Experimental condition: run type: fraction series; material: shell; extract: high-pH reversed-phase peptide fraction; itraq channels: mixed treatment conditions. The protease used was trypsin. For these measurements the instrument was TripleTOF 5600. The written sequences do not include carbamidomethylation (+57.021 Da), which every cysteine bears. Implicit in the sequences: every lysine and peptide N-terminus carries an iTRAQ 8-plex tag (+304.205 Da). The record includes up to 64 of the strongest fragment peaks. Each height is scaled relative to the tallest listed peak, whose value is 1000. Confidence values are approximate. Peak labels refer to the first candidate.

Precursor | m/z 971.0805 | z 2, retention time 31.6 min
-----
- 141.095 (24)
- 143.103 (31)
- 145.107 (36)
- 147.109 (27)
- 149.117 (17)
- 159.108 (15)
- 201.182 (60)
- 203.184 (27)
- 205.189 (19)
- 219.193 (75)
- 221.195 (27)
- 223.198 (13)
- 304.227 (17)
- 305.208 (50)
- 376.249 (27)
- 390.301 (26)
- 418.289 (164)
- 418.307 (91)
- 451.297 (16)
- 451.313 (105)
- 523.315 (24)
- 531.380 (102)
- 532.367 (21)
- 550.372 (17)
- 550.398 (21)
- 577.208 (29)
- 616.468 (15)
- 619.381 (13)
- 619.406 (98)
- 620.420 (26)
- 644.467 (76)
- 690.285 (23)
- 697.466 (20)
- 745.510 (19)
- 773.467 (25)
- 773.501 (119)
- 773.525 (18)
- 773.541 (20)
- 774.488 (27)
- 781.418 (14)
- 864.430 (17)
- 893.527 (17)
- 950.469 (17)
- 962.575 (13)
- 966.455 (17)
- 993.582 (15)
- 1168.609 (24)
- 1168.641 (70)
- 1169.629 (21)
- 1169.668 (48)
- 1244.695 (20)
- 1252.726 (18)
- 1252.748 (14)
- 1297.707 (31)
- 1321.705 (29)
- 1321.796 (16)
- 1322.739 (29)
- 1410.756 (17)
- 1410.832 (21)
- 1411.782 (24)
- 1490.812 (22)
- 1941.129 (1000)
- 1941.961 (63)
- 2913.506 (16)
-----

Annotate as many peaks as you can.
451.313 = y1; 550.398 = y2; 697.466 = y3; 1168.641 = y8; 1297.707 = y9; 1410.756 = y10; 418.289 = b1; 531.380 = b2; 644.467 = b3; 773.501 = b4; 1244.695 = b9; 1490.812 = b11; 390.301 = a1; 616.468 = a3; 745.510 = a4; 962.575 = prec-NH3²⁺; 1941.129 = prec; 305.208 = tag ion

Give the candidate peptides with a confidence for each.
LILEPSASEFVK, high

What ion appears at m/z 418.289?
Identity of m/z 418.289: b1 - the first residue (L), charge 1+.

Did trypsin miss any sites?
It has none.

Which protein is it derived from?
Methylglutaconyl-CoA hydratase (Ahy_Scaffold1g107081, A0A444WUL5), residues 55 to 66 (other genes whose proteins hold it: 1).

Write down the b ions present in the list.
b1, b2, b3, b4, b9 and b11.